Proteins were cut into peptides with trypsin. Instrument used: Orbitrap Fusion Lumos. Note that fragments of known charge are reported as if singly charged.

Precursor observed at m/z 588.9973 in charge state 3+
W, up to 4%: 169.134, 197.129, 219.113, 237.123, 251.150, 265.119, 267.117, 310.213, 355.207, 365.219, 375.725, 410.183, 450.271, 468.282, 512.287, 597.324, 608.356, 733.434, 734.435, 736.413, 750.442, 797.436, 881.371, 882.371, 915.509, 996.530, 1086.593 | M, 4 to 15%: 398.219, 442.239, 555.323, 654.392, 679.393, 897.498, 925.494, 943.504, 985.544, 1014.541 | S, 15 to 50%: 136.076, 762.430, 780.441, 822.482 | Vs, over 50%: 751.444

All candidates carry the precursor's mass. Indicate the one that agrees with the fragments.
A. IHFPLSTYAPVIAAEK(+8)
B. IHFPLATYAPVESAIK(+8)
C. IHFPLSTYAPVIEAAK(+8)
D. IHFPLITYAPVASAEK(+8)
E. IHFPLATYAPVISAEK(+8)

IHFPLATYAPVISAEK(+8), candidate E. b and y ions matched to peaks: 4 for A, 13 for B, 3 for C, 9 for D and 15 for E.

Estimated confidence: 99%
Ions assigned:
immonium Y 136.076
int PV-CO 169.134
int PV 197.129
int TY-CO 237.123
b2 251.150
int TY 265.119
int PVI 310.213
y3 355.207
b3 398.219
y4 442.239
int PVISA 468.282
y5 555.323
int PVISAE 597.324
b5 608.356
y6 654.392
b6 679.393
y7-H2O 733.434
y7 751.444
b7-H2O 762.430
b7 780.441
y8 822.482
a8 915.509
b8-H2O 925.494
b8 943.504
y9 985.544
b9-H2O 996.530
b9 1014.541
y10 1086.593